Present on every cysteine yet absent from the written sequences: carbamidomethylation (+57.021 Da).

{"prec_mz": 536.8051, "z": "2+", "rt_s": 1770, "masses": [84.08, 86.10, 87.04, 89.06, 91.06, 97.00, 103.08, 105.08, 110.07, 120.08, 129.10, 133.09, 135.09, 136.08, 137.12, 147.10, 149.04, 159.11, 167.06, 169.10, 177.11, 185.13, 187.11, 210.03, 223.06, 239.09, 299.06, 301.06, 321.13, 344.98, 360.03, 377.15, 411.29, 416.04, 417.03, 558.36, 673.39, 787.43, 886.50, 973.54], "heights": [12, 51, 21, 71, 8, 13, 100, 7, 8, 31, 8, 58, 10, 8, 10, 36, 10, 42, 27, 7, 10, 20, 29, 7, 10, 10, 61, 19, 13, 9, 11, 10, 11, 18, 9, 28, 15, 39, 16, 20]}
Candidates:
* VSVNDFIIR[+10.0083] (very high, 99%)
Mods: a heavy SILAC label on R9
Theoretical neutral mass: 1071.5952 Da
Explained intensity: 35%
Backbone bonds with an ion: 7 of 8
Protein match: Pyruvate dehydrogenase protein X component, mitochondrial (Pdhx, Q8BKZ9)
Protein's organism: Mus musculus
Residues whose order the peaks leave open: none
Assigned peaks:
mz,ion
86.10,Imm-L/I
120.08,Imm-F
159.11,a2
169.10,b2-H2O
185.13,y1
187.11,b2
377.15,internal-NDF
411.29,y3
558.36,y4
673.39,y5
787.43,y6
886.50,y7
973.54,y8

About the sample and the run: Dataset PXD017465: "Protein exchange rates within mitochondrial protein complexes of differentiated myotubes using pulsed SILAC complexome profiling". Material from Mus musculus was analysed. Conditions of this sample: strain: C2C12; material: differentiated myotubes, mitochondrial fraction; treatment: pulsed SILAC heavy arginine and lysine; time: 6 hours labelling. Protease: trypsin. MS2 spectra: HCD, acquired on Q Exactive.